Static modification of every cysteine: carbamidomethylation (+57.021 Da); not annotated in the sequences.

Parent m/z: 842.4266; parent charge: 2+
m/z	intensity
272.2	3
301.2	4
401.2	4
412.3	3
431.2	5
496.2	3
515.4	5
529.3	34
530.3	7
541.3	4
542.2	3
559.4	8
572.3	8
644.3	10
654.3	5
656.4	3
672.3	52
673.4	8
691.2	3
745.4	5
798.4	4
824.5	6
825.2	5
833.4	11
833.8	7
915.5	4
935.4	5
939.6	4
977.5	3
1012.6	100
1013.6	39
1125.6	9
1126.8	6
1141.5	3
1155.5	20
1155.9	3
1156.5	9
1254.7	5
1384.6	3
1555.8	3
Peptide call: KGDEEIPGLTDGSIPR (almost certain, 99%)
Mods: none
Formula: C71H118N20O27
Bonds covered: 9 of 15
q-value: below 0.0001
Source protein: 40S ribosomal protein S6 (AB1Y20_010605, A0AB34IP16)
Location: 118-133
Taxon: Prymnesium parvum
Observed mass: 1682.839 Da
Order not shown by the fragments: G2-D3, G8-L9, T10-D11, G12-I14, P15-R16
Matched peaks:
1012.6 → y10+
672.3 → b6+
1013.6 → y10+ M+1
529.3 → y5+
1155.5 → b11+
833.4 → precursor-H2O++
644.3 → y6+ or a6+
1125.6 → y11+
673.4 → b6+ M+1
559.4 → b5+
530.3 → y5+ M+1
1126.8 → y11+ M+1
745.4 → y7+
1254.7 → y12+
654.3 → b6-H2O+
301.2 → b3+
939.6 → b9+
541.3 → b5-H2O+
915.5 → y9+
798.4 → a8+
412.3 → b4-H2O+
1555.8 → y15+
272.2 → y2+

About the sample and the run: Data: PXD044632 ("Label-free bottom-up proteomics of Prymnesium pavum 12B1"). The biological source of the sample is Prymnesium parvum. The sample: strain: 12B1; material: lyophilized cell pellet; extract: tryptic peptides (urea/SDS lysate). Enzymatic digestion was performed using trypsin. How were the spectra acquired? On Orbitrap Fusion, using CID. Low-resolution MS/MS; allow 0.5 m/z on fragment masses.